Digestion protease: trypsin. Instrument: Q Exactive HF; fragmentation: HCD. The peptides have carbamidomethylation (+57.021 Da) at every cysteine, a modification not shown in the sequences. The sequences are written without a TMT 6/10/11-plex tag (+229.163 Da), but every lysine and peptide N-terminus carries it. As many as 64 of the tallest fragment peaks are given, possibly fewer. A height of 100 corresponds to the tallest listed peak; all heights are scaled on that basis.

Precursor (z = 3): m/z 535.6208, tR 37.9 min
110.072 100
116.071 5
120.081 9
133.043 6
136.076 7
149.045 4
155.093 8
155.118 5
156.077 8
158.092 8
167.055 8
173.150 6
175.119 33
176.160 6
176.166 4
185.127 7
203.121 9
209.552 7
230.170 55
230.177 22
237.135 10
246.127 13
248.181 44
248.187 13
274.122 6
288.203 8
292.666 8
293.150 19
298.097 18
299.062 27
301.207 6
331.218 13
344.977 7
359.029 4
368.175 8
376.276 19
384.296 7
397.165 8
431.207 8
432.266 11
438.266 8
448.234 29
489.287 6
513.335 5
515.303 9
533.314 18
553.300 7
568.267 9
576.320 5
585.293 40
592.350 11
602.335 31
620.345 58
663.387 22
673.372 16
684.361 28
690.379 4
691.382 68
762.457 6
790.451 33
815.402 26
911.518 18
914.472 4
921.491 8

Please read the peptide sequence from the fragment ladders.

Neutral precursor mass: 1603.841 Da, from m/z 535.6208 at charge 3+.

Take water plus a proton (19.018) as the start and read the y series from the C-terminus:
y1 175.119: +156.101 = R
y2 288.203: +113.084 = L/I
y3 448.234: +160.031 = C(+57.02)
y4 585.293: +137.059 = H
y5 684.361: +99.068 = V
y6 815.402: +131.041 = M
y7 914.472: +99.070 = V
Difference between MH+ and the last y ion: 690.38 = residues left unassigned

With a proton (1.007) as the starting point, the b ladder from the N-terminus reads:
b1 331.218: +330.211 = T with the terminal +229.16
b2 432.266: +101.048 = T
b3 533.314: +101.048 = T
b4 620.345: +87.031 = S
b5 691.382: +71.037 = A
b6 790.451: +99.069 = V
b7 921.491: +131.040 = M

The spectrum matches TTTSAVMVHCLR, whose calculated mass is 1603.838 Da. These steps cannot tell L from I.

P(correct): 99%
Peak identities:
* 110.07 = immonium H
* 133.04 = immonium C(cam)
* 158.09 = y1-NH3
* 175.12 = y1
* 230.17 = intact tag
* 237.14 = internal-VH
* 246.13 = internal-CL-CO
* 274.12 = internal-CL
* 288.20 = y2
* 293.15 = y4(2+)
* 298.10 = internal-HC
* 331.22 = b1
* 368.18 = internal-MVH
* 397.17 = internal-VHC
* 431.21 = y3-NH3
* 432.27 = b2
* 448.23 = y3
* 515.30 = b3-H2O
* 533.31 = b3
* 568.27 = y4-NH3
* 585.29 = y4
* 592.35 = a4
* 602.34 = b4-H2O
* 620.35 = b4
* 663.39 = a5
* 673.37 = b5-H2O
* 684.36 = y5
* 691.38 = b5
* 762.46 = a6
* 790.45 = b6
* 815.40 = y6
* 914.47 = y7
* 921.49 = b7